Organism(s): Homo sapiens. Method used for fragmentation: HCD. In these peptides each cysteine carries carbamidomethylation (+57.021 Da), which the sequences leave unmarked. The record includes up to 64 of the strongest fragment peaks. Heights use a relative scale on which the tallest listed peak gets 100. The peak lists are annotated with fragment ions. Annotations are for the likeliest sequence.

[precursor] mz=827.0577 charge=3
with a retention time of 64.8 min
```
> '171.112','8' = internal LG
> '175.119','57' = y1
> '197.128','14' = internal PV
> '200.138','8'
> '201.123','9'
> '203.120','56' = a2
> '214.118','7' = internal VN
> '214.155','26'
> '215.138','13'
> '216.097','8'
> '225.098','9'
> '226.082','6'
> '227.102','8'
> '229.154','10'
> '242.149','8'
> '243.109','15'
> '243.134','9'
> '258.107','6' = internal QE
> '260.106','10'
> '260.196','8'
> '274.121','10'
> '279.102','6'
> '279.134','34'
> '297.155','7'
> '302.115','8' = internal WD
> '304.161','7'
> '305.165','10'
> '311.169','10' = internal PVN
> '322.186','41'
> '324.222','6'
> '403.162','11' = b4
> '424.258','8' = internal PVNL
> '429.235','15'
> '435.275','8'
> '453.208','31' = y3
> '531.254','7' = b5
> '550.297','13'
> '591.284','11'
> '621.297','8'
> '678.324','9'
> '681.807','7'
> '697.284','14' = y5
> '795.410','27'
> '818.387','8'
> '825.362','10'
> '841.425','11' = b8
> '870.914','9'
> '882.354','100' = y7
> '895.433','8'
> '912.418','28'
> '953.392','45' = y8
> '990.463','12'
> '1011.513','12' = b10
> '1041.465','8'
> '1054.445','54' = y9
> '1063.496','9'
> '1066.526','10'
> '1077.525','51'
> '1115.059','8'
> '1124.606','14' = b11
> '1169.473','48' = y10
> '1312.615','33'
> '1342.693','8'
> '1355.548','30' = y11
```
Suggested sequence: MVDGKPVNLGLWDTAGQEDYDR
Confidence in the match: 0.99
Modified residues: none
Chemical formula: C107H163N29O37S
Monoisotopic mass: 2478.1485 Da
Precursor mass error: +1.1 ppm
Intensity explained: 49%
Bond coverage: 12 of 21
Order not fixed by the main ion series: M1-G4, P6-N8, L9-G10, G16-Q17, E18-D19, Y20-D21